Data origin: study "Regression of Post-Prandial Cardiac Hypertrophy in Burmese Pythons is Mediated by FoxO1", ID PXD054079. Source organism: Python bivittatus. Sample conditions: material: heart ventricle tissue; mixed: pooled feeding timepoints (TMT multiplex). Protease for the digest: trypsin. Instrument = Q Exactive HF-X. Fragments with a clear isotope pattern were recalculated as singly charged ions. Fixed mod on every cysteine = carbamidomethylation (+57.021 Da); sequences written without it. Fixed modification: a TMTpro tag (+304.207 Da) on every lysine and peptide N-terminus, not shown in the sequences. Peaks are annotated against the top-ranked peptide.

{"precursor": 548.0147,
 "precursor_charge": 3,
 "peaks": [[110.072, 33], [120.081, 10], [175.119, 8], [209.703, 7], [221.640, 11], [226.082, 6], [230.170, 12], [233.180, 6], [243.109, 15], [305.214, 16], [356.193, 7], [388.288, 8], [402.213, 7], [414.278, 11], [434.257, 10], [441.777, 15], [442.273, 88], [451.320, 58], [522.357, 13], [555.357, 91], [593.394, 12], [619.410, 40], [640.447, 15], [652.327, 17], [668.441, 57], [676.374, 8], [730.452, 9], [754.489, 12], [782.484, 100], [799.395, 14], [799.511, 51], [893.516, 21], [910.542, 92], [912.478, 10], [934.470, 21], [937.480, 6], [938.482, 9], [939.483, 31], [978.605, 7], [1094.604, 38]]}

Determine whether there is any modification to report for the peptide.
No reportable modification.

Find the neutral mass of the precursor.
Using (m/z − 1.00728) × 3, the mass is 1641.022 Da.

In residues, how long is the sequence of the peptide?
It has 9 residues.

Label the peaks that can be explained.
451.320 = y1; 619.410 = y3; 442.273 = b1; 221.640 = b1++; 555.357 = b2; 668.441 = b3; 782.484 = b4; 910.542 = b5; 893.516 = b5-NH3; 414.278 = a1; 640.447 = a3; 754.489 = a4; 243.109 = int(NQ); 356.193 = int(LNQ); 110.072 = immonium H; 305.214 = cleaved tag

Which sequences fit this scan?
- HLLNQIAPK [0.90]
- HLLNQIPAK [0.10]
These differ by one swap of neighbours.